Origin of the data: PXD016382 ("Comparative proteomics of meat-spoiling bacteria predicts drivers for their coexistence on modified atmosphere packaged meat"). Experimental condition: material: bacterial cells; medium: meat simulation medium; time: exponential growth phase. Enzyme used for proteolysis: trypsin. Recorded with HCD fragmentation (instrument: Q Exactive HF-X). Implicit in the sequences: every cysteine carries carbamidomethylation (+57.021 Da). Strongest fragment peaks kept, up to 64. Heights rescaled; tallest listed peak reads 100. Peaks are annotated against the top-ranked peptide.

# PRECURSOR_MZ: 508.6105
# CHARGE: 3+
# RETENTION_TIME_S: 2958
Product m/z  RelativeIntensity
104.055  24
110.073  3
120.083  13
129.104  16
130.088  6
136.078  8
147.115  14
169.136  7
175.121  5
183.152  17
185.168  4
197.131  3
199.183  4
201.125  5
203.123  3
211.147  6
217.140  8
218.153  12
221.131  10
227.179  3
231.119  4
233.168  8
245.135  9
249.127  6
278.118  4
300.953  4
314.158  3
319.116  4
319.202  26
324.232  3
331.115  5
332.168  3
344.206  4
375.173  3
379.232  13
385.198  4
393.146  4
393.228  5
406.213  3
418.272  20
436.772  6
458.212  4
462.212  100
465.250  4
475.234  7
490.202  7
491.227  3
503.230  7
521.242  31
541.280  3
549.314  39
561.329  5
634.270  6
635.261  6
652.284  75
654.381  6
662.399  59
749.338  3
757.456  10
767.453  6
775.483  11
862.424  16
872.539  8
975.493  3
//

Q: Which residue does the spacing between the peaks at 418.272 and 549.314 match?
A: The separation is 131.042, consistent with methionine (M) at residue mass 131.040.

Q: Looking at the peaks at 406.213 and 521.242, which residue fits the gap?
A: For a gap of 115.029, the match is aspartate (D), with residue mass 115.027.

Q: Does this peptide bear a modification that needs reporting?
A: No, there is none to report.

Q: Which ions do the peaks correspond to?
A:
y1 +K: 147.115
y2 +A: 218.153
y3 +T: 319.202
y4 +V: 418.272
y5 +M: 549.314
y6 +I: 662.399
y7 +I: 775.483
y8 +P: 872.539
y8^2: 436.772
b3 +KNY: 406.213
b4 +D: 521.242
b5 +M: 652.284
b6 +P: 749.338
b6^2: 375.173
b7 +I: 862.424
y1-H2O: 129.104
y1-NH3: 130.088
y2-NH3: 201.125
b4-H2O: 503.230
b5-H2O: 634.270
b5-NH3: 635.261
int(PI-CO): 183.152
int(II-CO): 199.183
int(MV-CO): 203.123
int(PI): 211.147
int(IM-CO): 217.140
int(II): 227.179
int(MV): 231.119
int(IM): 245.135
int(NY): 278.118
int(MVT-H2O): 314.158
int(PII): 324.232
int(MVT): 332.168
int(IMV): 344.206
int(NYD): 393.146
imm. M: 104.055
imm. Y: 136.078

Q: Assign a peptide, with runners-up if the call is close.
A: KNYDMPIIMVTAK
Estimated confidence: high, 99%

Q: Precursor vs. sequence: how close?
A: Referenced to the computed m/z of 508.6035, the error is +13.7 ppm.

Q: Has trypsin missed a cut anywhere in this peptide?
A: The enzyme failed to cut after K1, giving a count of 1.